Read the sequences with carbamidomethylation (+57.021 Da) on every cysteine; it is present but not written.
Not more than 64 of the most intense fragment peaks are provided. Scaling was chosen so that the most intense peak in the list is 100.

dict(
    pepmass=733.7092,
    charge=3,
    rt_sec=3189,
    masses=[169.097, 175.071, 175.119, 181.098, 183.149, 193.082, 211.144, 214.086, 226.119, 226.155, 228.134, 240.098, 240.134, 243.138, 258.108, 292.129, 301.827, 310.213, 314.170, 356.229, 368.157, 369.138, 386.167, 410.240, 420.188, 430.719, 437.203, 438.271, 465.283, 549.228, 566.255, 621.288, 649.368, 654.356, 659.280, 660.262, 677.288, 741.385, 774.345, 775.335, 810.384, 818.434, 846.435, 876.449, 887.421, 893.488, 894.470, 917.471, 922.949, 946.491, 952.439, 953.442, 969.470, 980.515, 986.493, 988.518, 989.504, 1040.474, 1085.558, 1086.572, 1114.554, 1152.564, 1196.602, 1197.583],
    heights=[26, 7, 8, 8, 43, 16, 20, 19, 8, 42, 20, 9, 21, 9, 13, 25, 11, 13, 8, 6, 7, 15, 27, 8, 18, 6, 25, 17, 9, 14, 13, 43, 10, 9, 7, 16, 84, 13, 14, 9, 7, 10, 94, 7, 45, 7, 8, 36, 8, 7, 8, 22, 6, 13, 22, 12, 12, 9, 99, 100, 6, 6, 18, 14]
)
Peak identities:
1085.56  y11
846.44  y8
677.29  b5
887.42  b7
183.15  internal PI-CO
621.29  y6
226.16  internal PK
917.47  y9
386.17  internal QQE
169.10  internal PA
292.13  b2
437.20  y4
986.49  b8
240.13  internal PAA
228.13  internal VQ
211.14  internal PI
420.19  b3
1196.60  y12-NH3
438.27  internal QPIV
193.08  y2
660.26  b5-NH3
549.23  b4
774.35  b6
310.21  internal PIV
258.11  internal QE
988.52  y10
465.28  internal PAAPK
654.36  internal PKPSPF
240.10  internal QE-H2O
226.12  internal QP
410.24  internal PKPS
175.07  y2-H2O
368.16  internal QQE-H2O
659.28  b5-H2O
969.47  b8-NH3
1114.55  b9
Candidates:
- YQQEQPIVQPAAPKPSPFSS (0.99)
Precursor mass error: +2.3 ppm
Share of listed intensity explained: 71%
Protein: Peroxisomal membrane protein PEX14 (SMACR_06325, A0A8S9A0E7)
Location: 301-320
Taxon: Sordaria macrospora
Specificity: one end was not made by the enzyme
Order taken from the database: Y1-Q2, P13-K14, P15-S16, P17-F18

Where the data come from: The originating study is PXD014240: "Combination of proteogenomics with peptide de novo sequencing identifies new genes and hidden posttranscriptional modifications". The sample was sourced from Sordaria macrospora. Conditions of this sample: strain: R19027 (wild type); genotype: wild type; genome: PRJNA391581; material: mycelium; time: 7 days; medium: BMM liquid medium; method: trypsin digestion, pH 8. Peptides were generated by digestion with trypsin.